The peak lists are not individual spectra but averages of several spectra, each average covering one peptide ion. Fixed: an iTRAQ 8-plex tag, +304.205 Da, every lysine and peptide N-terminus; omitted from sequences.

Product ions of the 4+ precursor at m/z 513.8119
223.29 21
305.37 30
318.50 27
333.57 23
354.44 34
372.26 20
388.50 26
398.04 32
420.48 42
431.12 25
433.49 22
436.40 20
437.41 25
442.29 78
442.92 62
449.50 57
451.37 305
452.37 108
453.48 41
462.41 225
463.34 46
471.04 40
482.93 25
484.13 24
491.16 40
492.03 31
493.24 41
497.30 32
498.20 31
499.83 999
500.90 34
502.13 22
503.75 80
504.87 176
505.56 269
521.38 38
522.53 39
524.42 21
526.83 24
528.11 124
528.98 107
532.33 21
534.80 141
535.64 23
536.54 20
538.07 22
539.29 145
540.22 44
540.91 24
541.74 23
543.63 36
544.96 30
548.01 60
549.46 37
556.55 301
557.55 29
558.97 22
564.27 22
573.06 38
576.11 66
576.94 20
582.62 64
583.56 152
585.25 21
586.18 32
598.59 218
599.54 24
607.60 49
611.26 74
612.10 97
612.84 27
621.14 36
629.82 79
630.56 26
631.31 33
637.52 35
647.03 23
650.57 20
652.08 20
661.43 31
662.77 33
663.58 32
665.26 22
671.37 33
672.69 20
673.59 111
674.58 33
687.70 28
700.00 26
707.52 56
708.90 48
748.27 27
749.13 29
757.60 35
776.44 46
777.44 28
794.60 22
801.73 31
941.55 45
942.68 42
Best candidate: FSPASFLDKK
Probability correct: 0.99
Runners-up: nothing close
Molecular formula: C75[13C]21H154N21[15N]3O24
Calculated monoisotopic mass: 2051.2183 Da
Intensity explained: 41%
Source protein: Diaminopimelate epimerase, chloroplastic (DAPF, Q9LFG2)
Residues: 64-73
Order not fixed by the main ion series: F1-S2, P3-A4, S5-F6, D8-K9
Labelled peaks: 451.37 is y1 | 462.41 is b6-H2O++ | 499.83 is y3++ | 505.56 is y8+++ | 528.11 is b7++ | 539.29 is b2 | 540.22 is b2 iso1 | 556.55 is y4++ | 673.59 is y6++ | 707.52 is b4 | 941.55 is b6

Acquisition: Taxon: Arabidopsis thaliana. The experiment used CID for fragmentation. Fragment tolerance: 0.5 m/z.